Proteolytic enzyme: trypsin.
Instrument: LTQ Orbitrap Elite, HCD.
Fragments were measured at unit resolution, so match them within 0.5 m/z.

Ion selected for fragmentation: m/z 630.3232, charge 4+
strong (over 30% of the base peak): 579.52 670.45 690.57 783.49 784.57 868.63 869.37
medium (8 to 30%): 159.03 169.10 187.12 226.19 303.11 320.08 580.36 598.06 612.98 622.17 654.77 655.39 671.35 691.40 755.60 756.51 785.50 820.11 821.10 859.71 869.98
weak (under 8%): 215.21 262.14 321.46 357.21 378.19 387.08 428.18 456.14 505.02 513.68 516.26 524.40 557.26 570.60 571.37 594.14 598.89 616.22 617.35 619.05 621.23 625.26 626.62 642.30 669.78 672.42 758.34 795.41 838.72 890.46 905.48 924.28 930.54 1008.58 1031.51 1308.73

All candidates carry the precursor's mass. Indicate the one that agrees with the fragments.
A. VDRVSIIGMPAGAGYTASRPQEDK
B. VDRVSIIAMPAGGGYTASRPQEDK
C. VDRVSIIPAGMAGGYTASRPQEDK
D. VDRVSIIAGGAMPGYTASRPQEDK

Choose C, VDRVSIIPAGMAGGYTASRPQEDK. Count of matched b and y ions: 21 for A, 21 for B, 26 for C and 20 for D.

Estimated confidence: 0.99
Ions assigned:
* 262.14 = y2
* 616.22 = y5
* 930.54 = y8
* 1031.51 = y9
* 516.26 = y9^2
* 598.06 = y10^2
* 1308.73 = y12
* 690.57 = y13^2
* 784.57 = y15^2
* 820.11 = y16^2
* 868.63 = y17^2
* 579.52 = y17^3
* 215.21 = b2
* 557.26 = b5
* 670.45 = b6
* 783.49 = b7
* 1008.58 = b10
* 505.02 = b10^2
* 570.60 = b11^2
* 187.12 = a2
* 654.77 = y12^2 or y19^3
* 859.71 = y7 or y17-18^2
* 671.35 = b6 iso1